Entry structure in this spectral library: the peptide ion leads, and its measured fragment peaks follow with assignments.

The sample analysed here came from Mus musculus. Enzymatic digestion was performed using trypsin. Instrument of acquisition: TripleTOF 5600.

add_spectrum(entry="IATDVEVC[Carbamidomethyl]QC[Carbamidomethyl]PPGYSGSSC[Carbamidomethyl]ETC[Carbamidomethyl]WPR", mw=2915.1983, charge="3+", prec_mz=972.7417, peaks=[(258.095, 507), (271.102, 507), (272.174, 1498, "y2"), (284.163, 761), (300.175, 829), (316.182, 512), (337.166, 576), (357.155, 512), (387.192, 1002, "internal ATDV"), (412.175, 761), (415.214, 1329), (449.128, 1324, "internal C[Carbamidomethyl]QC[Carbamidomethyl]"), (458.251, 2004, "y3"), (472.254, 831), (500.246, 829), (512.313, 507), (517.263, 761), (530.219, 507), (544.260, 1002), (575.252, 507), (610.315, 829), (615.303, 2004), (618.300, 507), (621.283, 761), (628.276, 770), (629.320, 1268, "b6"), (663.782, 1256), (700.352, 1019), (710.343, 761), (715.317, 512), (719.309, 507), (728.386, 1755, "b7"), (781.871, 761), (788.357, 761), (848.347, 1268), (870.378, 1268), (870.864, 10000, "y15 2+"), (880.380, 507), (931.412, 829), (950.892, 2014, "y16 2+"), (1008.422, 1752, "y7"), (1016.479, 1522, "b9"), (1033.509, 1992), (1094.916, 1244, "y18 2+"), (1095.435, 3213, "y8"), (1148.497, 1256), (1176.494, 5762, "b10"), (1182.464, 1256, "y9"), (1239.504, 3008, "y10"), (1326.535, 4529, "y11"), (1329.549, 507), (1430.682, 576), (1489.591, 1853, "y12"), (1546.628, 749, "y13"), (1625.636, 765, "y14-H2O"), (1643.669, 1361, "y14"), (1722.718, 3101, "y15-H2O")])
Certainty: very strong, 99%

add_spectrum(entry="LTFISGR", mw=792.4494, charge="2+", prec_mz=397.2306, peaks=[(187.143, 856, "a2"), (215.124, 1160), (290.165, 1146, "y5 2+"), (319.176, 2017, "y3"), (365.199, 580), (365.720, 870), (388.229, 580, "p-H2O 2+"), (422.257, 658), (432.253, 2003, "y4"), (512.257, 948), (579.324, 10000, "y5"), (680.371, 3992, "y6")])
Certainty: very strong, 99%

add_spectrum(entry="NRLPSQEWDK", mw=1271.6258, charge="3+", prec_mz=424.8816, peaks=[(201.129, 831), (241.111, 831), (254.130, 831), (262.145, 1661), (271.149, 2866, "b2"), (276.159, 495), (356.239, 2057, "a3"), (384.239, 5488, "b3"), (413.530, 1241), (448.220, 1661, "y3"), (464.195, 1246), (526.322, 942), (550.271, 2583), (550.316, 2057, "b5-H2O"), (561.315, 2057), (562.299, 905), (568.313, 1819, "b5"), (577.260, 2886, "y4"), (584.375, 1246), (633.334, 1246), (648.311, 2908), (688.292, 3718, "y5-NH3"), (705.313, 2491, "y5"), (712.463, 1641), (739.320, 1254), (792.364, 1649, "y6"), (802.317, 831), (1081.614, 1399), (1133.643, 983), (1254.619, 10000)])
Certainty: very strong, 99%

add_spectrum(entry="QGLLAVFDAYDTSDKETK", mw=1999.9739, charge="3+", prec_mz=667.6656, peaks=[(263.110, 782), (299.168, 1937, "b3"), (334.134, 775), (367.221, 879), (395.232, 1550, "b4-NH3"), (466.258, 1937), (504.260, 775), (505.298, 775, "y4"), (579.258, 775), (582.384, 775), (612.261, 775), (620.304, 775), (636.782, 775, "y11 2+"), (661.664, 10000, "p-H2O 3+"), (679.820, 1162), (710.320, 3469, "y12 2+"), (759.852, 2306, "y13 2+"), (795.373, 7710, "y14 2+"), (808.406, 879, "y7"), (826.441, 775, "b8-H2O"), (851.933, 1550), (868.403, 775, "b16-H2O 2+"), (905.424, 775, "y8-H2O"), (908.458, 775, "y16 2+"), (910.380, 775), (923.430, 2306, "y8"), (935.442, 775), (936.968, 775, "y17 2+"), (1086.496, 775, "y9"), (1157.551, 2324), (1287.697, 775)])
Certainty: very strong, 99%